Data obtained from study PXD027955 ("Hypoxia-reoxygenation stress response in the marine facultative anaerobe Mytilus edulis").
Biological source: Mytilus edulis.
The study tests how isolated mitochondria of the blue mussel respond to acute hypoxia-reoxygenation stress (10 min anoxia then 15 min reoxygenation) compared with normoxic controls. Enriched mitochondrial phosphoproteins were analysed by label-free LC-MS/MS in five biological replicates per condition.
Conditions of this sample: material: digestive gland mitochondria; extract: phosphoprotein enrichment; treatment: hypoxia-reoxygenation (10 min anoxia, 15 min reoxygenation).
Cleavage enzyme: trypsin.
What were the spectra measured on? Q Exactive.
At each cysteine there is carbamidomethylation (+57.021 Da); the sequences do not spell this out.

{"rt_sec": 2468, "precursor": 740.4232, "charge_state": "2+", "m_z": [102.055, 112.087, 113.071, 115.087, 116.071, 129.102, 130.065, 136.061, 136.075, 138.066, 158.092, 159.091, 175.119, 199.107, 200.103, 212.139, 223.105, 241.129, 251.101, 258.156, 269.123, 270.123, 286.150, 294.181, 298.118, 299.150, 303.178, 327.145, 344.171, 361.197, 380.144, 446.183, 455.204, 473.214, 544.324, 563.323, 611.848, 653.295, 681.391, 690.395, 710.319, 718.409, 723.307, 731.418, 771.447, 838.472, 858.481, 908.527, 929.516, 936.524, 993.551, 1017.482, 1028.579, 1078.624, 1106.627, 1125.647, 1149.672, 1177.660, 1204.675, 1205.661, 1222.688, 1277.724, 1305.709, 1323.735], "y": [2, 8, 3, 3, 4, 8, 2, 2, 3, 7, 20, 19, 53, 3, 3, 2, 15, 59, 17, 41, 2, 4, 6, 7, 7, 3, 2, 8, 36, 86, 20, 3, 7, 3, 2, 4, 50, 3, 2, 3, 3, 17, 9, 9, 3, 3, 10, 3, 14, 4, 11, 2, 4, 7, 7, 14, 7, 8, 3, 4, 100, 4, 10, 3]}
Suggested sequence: TRPPVASGAVGLAQR
ID confidence: high, 99%
Other possibilities: none found
PTMs: none; Precursor mass error: +0.1 ppm; Explained intensity: 60%; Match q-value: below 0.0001; Source protein: Medium-chain specific acyl-CoA dehydrogenase, mitochondrial (MEDL_58753, A0A8S3UN61); Location: 288-302; Stretches of unproven order: T1-R2, G8-V10
Marked peaks:
mz,ion
112.087,imm. R-NH3
158.092,y_1-NH3
175.119,y_1
200.103,int. AQ
241.129,b_2-NH3
258.156,b_2
286.150,y_2-NH3
294.181,int. PPV
303.178,y_2
544.324,y_5
563.323,y_12(2+)
611.848,y_13(2+)
681.391,y_14-NH3(2+)
731.418,prec-H2O(2+)
771.447,y_8
858.481,y_9
908.527,a_10
929.516,y_10
936.524,b_10
993.551,b_11
1028.579,y_11
1106.627,b_12
1125.647,y_12
1149.672,a_13
1177.660,b_13
1204.675,y_13-H2O
1205.661,y_13-NH3
1222.688,y_13
1277.724,a_14
1305.709,b_14